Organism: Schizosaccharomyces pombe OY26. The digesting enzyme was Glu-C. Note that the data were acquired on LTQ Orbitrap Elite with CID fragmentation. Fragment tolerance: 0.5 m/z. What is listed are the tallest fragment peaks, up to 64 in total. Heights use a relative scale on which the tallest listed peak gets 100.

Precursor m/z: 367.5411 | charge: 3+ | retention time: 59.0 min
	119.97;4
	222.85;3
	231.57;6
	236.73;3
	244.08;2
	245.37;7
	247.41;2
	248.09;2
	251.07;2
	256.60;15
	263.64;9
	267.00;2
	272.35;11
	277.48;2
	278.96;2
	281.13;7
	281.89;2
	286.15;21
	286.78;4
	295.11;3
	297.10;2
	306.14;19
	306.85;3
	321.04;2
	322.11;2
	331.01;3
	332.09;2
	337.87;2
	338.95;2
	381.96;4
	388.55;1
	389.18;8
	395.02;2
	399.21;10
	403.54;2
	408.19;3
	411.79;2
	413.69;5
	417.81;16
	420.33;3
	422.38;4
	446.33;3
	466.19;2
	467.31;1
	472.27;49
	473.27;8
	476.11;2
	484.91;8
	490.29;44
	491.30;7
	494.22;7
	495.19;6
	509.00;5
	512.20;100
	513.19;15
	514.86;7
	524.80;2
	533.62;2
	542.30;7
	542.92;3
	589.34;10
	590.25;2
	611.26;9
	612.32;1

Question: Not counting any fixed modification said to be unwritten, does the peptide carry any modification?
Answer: No, none to report.

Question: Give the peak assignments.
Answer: 399.21 y3, 512.20 y4, 256.60 y4(2+), 611.26 y5, 306.14 y5(2+), 389.18 b3, 490.29 b4, 589.34 b5, 295.11 b5(2+), 420.33 b7(2+), 484.91 b8(2+), 494.22 y4-18, 472.27 b4-18, 286.15 b5-18(2+), 119.97 imm. F, 473.27 b4-18 iso1, 491.30 b4 iso1, 513.19 y4 iso1, 590.25 b5 iso1, 612.32 y5 iso1

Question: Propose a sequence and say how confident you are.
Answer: {"KFLTVLHEN": 0.99}

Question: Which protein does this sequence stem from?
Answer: Large ribosomal subunit protein uL4A (rpl402, P35679), residues 355 to 363.